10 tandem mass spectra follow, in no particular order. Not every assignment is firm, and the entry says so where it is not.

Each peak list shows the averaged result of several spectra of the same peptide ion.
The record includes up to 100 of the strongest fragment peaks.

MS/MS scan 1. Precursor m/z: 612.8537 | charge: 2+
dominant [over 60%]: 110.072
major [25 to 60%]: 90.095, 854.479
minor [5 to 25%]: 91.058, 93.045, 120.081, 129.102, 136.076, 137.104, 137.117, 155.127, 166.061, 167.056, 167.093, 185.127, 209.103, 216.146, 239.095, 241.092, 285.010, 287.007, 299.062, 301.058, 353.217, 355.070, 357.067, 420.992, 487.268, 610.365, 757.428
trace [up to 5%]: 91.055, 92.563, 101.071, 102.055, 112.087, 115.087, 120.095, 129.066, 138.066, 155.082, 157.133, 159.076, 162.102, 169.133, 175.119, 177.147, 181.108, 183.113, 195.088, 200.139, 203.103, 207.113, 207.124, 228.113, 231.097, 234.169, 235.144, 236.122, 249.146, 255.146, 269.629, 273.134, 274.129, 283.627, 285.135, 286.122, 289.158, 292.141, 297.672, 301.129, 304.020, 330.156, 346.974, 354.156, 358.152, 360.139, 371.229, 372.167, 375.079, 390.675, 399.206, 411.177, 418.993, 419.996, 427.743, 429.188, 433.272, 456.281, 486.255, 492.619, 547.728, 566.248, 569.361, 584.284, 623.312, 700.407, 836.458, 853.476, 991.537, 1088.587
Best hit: K[+8.0142]PHPGMLLSAR[+10.0083]
How sure: very strong
Formula: C41[13C]12H91N11[15N]6O13S | Bond coverage: 8 of 10 | Species: Escherichia coli
Interpreted peaks:
185.127	y_1
456.281	y_4
569.361	y_5
700.407	y_6
757.428	y_7
854.479	y_8
427.743	y_8(2+)
991.537	y_9
1088.587	y_10
234.169	b_2
371.229	b_3
487.268	y_9-18(2+)
353.217	b_3-18
286.122	int. PGM
292.141	int. HPG
399.206	int. PGML
110.072	immonium H

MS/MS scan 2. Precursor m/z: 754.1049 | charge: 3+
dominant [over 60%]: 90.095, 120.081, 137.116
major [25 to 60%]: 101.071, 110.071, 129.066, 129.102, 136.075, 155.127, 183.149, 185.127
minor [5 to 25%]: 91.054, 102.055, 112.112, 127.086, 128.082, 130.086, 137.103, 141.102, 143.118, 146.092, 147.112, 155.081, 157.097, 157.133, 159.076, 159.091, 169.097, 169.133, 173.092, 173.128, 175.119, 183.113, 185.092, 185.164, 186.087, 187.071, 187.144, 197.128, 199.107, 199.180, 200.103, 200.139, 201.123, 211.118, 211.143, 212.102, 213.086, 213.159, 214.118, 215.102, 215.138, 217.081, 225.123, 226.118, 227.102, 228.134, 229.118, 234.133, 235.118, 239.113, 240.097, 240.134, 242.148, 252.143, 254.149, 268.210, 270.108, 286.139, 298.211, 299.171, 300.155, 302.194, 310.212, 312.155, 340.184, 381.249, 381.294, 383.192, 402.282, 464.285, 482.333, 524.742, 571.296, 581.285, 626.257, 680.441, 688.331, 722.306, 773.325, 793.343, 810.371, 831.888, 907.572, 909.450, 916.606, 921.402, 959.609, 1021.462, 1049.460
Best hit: AQQIVDATDKLAVNIGLEILK[+8.0142]
How sure: strong
Formula: C94[13C]6H174N24[15N]2O32 | Bond coverage: 6 of 20 | Species: Escherichia coli
Interpreted peaks:
155.127	y_1
268.210	y_2
381.294	y_3
680.441	y_6
907.572	y_8
200.103	b_2
137.116	y_1-18
101.071	immonium Q
102.055	immonium E

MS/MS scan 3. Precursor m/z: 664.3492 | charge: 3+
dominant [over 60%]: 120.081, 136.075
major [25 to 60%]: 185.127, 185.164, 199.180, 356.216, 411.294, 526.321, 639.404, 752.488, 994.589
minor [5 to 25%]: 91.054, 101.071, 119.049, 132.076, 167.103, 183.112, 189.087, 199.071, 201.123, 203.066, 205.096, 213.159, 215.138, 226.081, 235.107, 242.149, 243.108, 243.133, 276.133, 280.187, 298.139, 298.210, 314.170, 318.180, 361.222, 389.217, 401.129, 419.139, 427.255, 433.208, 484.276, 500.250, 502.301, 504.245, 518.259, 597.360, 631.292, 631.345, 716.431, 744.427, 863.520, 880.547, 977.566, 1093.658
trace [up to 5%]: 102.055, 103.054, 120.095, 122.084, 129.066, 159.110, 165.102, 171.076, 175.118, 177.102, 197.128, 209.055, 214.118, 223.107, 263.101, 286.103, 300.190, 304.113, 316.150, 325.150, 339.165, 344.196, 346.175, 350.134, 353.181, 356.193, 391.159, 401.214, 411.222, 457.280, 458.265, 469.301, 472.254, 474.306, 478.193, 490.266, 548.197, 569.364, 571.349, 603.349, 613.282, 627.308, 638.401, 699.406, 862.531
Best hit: VLSESDF[+0.9840]QVNQLLDILR[+0.9840]
How sure: very weak
Not ruled out: VLSESDF[+0.9840]Q[+0.9840]VNQLLDILR (very weak); VLSESDF[+0.9840]QVN[+0.9840]QLLDILR (very weak); VLSESDF[+0.9840]QVNQ[+0.9840]LLDILR (very weak)
Interpreted peaks for the first candidate:
213.159	b_2
300.190	b_3
631.292	b_6
427.255	y_7-18(2+)
484.276	y_8-18(2+)
411.222	b_4-18
613.282	b_6-18
185.164	a_2
101.071	immonium Q
102.055	immonium E
120.081	immonium F

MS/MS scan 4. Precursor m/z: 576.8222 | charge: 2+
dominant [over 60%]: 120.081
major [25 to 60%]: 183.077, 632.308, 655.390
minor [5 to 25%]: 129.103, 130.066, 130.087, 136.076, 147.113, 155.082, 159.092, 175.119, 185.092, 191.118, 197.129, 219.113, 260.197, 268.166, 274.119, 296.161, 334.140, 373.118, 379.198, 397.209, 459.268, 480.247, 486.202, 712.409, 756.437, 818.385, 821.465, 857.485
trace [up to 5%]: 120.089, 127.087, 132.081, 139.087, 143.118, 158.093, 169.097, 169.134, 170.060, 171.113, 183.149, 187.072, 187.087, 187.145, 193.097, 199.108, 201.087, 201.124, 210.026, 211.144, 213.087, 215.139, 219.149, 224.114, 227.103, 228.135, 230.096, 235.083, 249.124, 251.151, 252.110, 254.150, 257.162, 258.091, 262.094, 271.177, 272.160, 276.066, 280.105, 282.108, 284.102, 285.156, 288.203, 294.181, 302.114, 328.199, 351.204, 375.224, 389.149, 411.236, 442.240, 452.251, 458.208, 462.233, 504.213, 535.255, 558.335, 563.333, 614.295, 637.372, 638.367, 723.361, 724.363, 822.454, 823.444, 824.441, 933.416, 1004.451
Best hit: [+27.9949]-GPLTTPVGGGIR
How sure: very strong
Formula: C50H85N15O16 | Bond coverage: 8 of 11 | Species: Escherichia coli
Interpreted peaks:
175.119	y_1
288.203	y_2
459.268	y_5
558.335	y_6
655.390	y_7
328.199	y_7(2+)
756.437	y_8
857.485	y_9
183.077	b_2
296.161	b_3
397.209	b_4
158.093	y_1-17
271.177	y_2-17
442.240	y_5-17
638.367	y_7-17
379.198	b_4-18
480.247	b_5-18
155.082	a_2
268.166	a_3
228.135	int. GGI
254.150	int. PVG
285.156	int. GGGI

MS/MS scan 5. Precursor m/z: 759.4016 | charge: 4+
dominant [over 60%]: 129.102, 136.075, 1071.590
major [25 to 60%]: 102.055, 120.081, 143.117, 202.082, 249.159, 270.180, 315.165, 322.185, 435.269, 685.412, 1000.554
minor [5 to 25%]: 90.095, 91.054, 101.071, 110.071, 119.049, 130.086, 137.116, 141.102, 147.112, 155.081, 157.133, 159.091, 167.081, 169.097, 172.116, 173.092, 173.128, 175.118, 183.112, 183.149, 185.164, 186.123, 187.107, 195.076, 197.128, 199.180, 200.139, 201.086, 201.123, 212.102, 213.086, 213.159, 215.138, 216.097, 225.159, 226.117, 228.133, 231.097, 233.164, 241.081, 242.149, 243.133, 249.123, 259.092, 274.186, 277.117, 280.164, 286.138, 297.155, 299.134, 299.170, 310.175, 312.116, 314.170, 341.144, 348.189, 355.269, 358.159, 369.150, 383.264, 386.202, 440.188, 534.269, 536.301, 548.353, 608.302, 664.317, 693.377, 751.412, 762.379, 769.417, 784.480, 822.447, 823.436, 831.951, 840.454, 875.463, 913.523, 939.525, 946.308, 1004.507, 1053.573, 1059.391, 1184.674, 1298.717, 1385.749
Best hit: VAVIGGGNTAVEEALYLSN[+0.9840]IASEVHLIHR[+0.9840]
How sure: weak
Not ruled out: VAVIGGGN[+0.9840]TAVEEALYLSN[+0.9840]IASEVHLIHR (very weak)
Interpreted peaks for the first candidate:
270.180	b_3
383.264	b_4
769.417	b_9
840.454	b_10
939.525	b_11
875.463	y_15-17(2+)
751.412	b_9-18
822.447	b_10-18
823.436	b_10-17
143.117	a_2
355.269	a_4
102.055	immonium E
110.071	immonium H
136.075	immonium Y

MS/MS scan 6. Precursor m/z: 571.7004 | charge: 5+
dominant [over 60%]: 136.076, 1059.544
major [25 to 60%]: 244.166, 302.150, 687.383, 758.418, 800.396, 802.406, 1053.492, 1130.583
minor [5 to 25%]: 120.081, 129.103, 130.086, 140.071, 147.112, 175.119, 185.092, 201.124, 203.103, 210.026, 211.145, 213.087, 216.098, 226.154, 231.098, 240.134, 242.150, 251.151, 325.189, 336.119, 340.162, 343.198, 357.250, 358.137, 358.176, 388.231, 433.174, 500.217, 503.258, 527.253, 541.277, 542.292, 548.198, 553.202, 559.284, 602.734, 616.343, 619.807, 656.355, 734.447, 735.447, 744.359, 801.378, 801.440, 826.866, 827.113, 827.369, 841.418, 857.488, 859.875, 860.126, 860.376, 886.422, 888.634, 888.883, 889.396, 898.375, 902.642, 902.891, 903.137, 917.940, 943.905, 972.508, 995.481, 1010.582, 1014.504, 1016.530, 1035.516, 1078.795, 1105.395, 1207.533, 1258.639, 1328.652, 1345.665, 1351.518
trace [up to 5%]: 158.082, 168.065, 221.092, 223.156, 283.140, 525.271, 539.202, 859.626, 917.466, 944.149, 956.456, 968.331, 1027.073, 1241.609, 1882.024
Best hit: M[+15.9949]SHLAELVASAKAAISQASDVAALDNVR
How sure: strong
Formula: C120H204N36O42S | Bond coverage: 13 of 27 | Species: Escherichia coli
Interpreted peaks:
175.119	y_1
388.231	y_3
503.258	y_4
616.343	y_5
687.383	y_6
758.418	y_7
857.488	y_8
972.508	y_9
1059.544	y_10
1130.583	y_11
1258.639	y_12
1345.665	y_13
542.292	y_27(5+)
1241.609	y_12-17
1328.652	y_13-17
242.150	int. VAA
343.198	int. AAIS

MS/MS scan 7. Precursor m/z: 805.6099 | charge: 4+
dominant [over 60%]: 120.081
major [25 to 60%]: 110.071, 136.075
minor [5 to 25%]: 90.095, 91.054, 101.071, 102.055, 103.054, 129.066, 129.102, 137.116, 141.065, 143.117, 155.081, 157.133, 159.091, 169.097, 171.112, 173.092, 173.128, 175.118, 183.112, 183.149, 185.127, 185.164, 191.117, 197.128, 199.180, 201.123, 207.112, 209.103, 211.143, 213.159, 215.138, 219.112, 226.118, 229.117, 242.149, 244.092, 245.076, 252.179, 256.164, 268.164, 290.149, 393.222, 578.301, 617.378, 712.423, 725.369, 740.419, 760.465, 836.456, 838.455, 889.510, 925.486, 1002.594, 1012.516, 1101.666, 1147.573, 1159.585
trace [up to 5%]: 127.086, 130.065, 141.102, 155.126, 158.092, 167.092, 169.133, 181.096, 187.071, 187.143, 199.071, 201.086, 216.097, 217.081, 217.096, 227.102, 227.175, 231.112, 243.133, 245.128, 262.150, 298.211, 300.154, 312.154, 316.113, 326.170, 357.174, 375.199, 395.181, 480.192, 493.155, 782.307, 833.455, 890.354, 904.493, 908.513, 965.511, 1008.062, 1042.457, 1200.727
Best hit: QFHHGDGQSFNAEDFDDIFSSIFGQHAR[+10.0083]
How sure: strong
Formula: C136[13C]6H193N37[15N]4O46 | Bond coverage: 9 of 27 | Species: Escherichia coli
Interpreted peaks:
185.127	y_1
256.164	y_2
393.222	y_3
578.301	y_5
725.369	y_6
838.455	y_7
925.486	y_8
1012.516	y_9
1159.585	y_10
395.181	b_3-18
890.354	b_8-17
101.071	a_1
316.113	int. AED
493.155	int. DFDD
102.055	immonium E
110.071	immonium H
120.081	immonium F

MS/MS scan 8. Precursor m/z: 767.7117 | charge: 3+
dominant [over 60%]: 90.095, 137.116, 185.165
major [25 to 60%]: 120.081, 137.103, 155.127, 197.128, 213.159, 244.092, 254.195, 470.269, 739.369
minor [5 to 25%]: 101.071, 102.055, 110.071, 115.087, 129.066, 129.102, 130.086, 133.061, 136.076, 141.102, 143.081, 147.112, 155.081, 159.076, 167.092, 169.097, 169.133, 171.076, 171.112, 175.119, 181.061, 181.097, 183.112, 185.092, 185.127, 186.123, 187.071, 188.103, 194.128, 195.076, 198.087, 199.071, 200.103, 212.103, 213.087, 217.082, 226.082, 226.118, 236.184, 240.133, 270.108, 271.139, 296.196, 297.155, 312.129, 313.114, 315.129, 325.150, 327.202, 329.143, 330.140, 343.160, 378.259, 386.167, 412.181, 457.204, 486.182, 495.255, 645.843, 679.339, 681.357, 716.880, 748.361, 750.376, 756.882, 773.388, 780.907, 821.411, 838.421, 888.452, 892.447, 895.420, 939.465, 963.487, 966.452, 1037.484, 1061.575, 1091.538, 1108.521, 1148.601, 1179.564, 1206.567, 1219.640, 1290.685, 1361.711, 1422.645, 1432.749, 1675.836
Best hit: LVNTN[+0.9840]VDQ[+0.9840]AAAASGRVPGDSEVK[+0.9840]
How sure: very weak
Not ruled out: LVN[+0.9840]TNVDQ[+0.9840]AAAASGRVPGDSEVK[+0.9840] (very weak); LVNTNVDQ[+0.9840]AAAASGR[+0.9840]VPGDSEVK[+0.9840] (very weak)
Interpreted peaks for the first candidate:
213.159	b_2
327.202	b_3
963.487	b_20(2+)
130.086	y_1-18
821.411	y_17-18(2+)
739.369	b_7-18
939.465	b_9-18
185.165	a_2
102.055	immonium E

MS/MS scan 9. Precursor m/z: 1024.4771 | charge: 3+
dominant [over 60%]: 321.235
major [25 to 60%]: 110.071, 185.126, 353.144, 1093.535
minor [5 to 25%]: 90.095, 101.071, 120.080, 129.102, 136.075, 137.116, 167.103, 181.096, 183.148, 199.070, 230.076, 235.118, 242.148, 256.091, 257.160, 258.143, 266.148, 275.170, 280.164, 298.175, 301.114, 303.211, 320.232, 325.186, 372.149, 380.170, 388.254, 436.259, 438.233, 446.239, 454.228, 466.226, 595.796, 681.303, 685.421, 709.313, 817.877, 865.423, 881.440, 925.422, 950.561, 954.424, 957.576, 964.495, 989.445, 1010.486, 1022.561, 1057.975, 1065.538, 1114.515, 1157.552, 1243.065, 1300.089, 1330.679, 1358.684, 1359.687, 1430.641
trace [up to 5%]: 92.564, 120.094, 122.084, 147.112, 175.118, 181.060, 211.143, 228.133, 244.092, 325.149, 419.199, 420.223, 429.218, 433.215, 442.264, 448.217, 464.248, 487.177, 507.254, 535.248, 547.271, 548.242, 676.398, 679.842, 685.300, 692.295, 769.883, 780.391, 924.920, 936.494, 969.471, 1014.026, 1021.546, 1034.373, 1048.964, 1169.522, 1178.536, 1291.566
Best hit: TNGPLNEQLHERHDASDFETNTEDK[+8.0142]R[+10.0083]
How sure: strong
Formula: C113[13C]12H193N35[15N]6O49 | Bond coverage: 8 of 25 | Species: Escherichia coli
Interpreted peaks:
185.126	y_1
321.235	y_2
436.259	y_3
780.391	y_6
881.440	y_7
1010.486	y_8
1157.552	y_9
1430.641	y_12
199.070	b_2-17
256.091	b_3-17
353.144	b_4-17
466.226	b_5-17
709.313	b_7-17
325.186	int. PLN
372.149	int. NEQ
454.228	int. PLNE
101.071	immonium Q
110.071	immonium H
120.080	immonium F

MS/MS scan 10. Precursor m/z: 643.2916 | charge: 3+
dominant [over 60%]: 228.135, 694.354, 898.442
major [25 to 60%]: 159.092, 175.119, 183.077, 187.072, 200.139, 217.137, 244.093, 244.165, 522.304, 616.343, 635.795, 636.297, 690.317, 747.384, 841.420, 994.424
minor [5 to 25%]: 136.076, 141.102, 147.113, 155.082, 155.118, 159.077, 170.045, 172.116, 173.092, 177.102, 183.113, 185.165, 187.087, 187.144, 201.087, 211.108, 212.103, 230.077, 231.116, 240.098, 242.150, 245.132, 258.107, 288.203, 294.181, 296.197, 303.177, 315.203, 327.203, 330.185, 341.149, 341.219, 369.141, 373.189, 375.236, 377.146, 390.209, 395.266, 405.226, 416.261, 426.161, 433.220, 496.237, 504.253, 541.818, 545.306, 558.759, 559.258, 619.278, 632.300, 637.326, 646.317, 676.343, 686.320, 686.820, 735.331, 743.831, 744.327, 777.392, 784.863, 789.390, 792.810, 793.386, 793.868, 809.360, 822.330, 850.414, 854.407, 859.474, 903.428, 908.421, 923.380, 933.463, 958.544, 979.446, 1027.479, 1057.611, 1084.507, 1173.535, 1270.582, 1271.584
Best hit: LQEDHDN[+0.9840]AAWMAEQLR
How sure: strong
Not ruled out: LQ[+0.9840]EDHDNAAWMAEQLR (very weak)
Formula: C81H122N24O29S | Bond coverage: 8 of 15 | Species: Escherichia coli
Interpreted peaks for the first candidate:
175.119	y_1
288.203	y_2
416.261	y_3
545.306	y_4
616.343	y_5
747.384	y_6
933.463	y_7
242.150	b_2
1173.535	y_10-17
159.092	immonium W

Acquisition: Material from Escherichia coli was analysed. Fragmentation | HCD.